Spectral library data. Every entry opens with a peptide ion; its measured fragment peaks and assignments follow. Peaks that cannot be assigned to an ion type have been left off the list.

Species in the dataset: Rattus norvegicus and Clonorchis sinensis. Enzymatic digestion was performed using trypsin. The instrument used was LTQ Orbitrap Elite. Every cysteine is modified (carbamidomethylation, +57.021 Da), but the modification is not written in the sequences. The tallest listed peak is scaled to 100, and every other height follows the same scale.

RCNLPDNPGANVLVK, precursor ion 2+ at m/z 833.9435
129.102 <48> [y1-18]
130.086 <41> [y1-17]
147.113 <71> [y1]
155.082 <23> [PG internal]
186.088 <13> [AN internal]
186.124 <14> [NV-28 internal]
214.118 <17> [NV internal]
226.118 <22> [PGA internal]
246.181 <39> [y2]
327.130 <21> [PDN internal]
340.162 <50> [NPGA internal]
359.265 <13> [y3]
435.698 <15> [b7^2]
439.231 <17> [PGANV internal]
504.221 <23> [b9-17^2]
512.736 <17> [b9^2]
516.271 <28> [a4]
544.266 <59> [b4]
596.765 <12> [b11-17^2]
739.318 <13> [b6-17]
756.347 <75> [b6]
853.367 <15> [b7-17]
870.390 <100> [b7]
1024.464 <13> [b9]
1067.508 <11> [a10]
1068.506 <13> [a10 iso1]
1095.501 <16> [b10]
1181.548 <13> [a11]
1209.550 <28> [b11]
1210.544 <32> [b11 iso1]
ID confidence: 99%

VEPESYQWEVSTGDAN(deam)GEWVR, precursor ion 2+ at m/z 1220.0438
136.076 <10> [imm. Y]
159.090 <13> [imm. W]
175.118 <28> [y1]
199.106 <22> [EP-28 internal]
201.122 <13> [a2]
209.093 <7> [EP-18 internal]
223.106 <9> [SY-28 internal]
227.101 <50> [EP internal]
229.116 <9> [b2]
251.102 <9> [SY internal]
257.162 <7> [y2-17]
274.189 <6> [y2]
292.127 <9> [YQ internal]
296.122 <21> [PES-18 internal]
314.132 <45> [PES internal]
316.130 <5> [WE internal]
373.150 <5> [GEW internal]
443.242 <7> [y3-17]
460.265 <12> [y3]
477.195 <9> [PESY internal]
605.251 <11> [PESYQ internal]
646.326 <100> [y5]
761.352 <14> [y6]
832.391 <45> [y7]
1004.433 <11> [y9]
1105.492 <7> [y10]
1192.522 <20> [y11]
1291.584 <11> [y12]
1420.627 <16> [y13]
ID confidence: 99%

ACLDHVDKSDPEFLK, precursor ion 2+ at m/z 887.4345
110.071 <62> [imm. H]
120.081 <40> [imm. F]
129.102 <48> [y1-18]
130.086 <33> [y1-17]
147.113 <69> [y1]
204.080 <32> [a2]
232.075 <100> [b2]
260.197 <49> [y2]
342.129 <11> [DPE internal]
352.162 <26> [DHV internal]
366.178 <23> [LDH internal]
374.171 <76> [PEF internal]
389.149 <13> [CLD internal]
407.265 <29> [y3]
446.188 <11> [DKSD internal]
460.185 <9> [b4]
467.188 <13> [DHVD internal]
569.250 <42> [a5]
597.244 <44> [b5]
633.361 <35> [y5]
668.318 <14> [a6]
696.314 <20> [b6]
811.340 <16> [b7]
1141.495 <15> [b10]
ID confidence: 99%

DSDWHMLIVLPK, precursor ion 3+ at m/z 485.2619
104.053 <13> [imm. M]
110.072 <50> [imm. H]
129.103 <29> [y1-18]
130.087 <14> [y1-17]
147.114 <35> [y1]
159.093 <15> [imm. W]
175.072 <32> [a2]
185.057 <7> [b2-18]
185.166 <7> [IV-28 internal]
199.182 <8> [LI-28 internal]
203.067 <5> [b2]
213.161 <6> [IV internal]
226.156 <18> [y2-18]
227.177 <7> [LI internal]
244.167 <100> [y2]
245.134 <7> [ML internal]
269.109 <11> [HM internal]
324.147 <7> [WH internal]
357.251 <9> [y3]
358.218 <7> [MLI internal]
382.195 <8> [HML internal]
439.176 <19> [DWH internal]
455.188 <5> [WHM internal]
495.280 <7> [HMLI internal]
526.204 <8> [SDWH internal]
570.217 <9> [DWHM internal]
641.235 <6> [b5]
772.277 <5> [b6]
ID confidence: 99%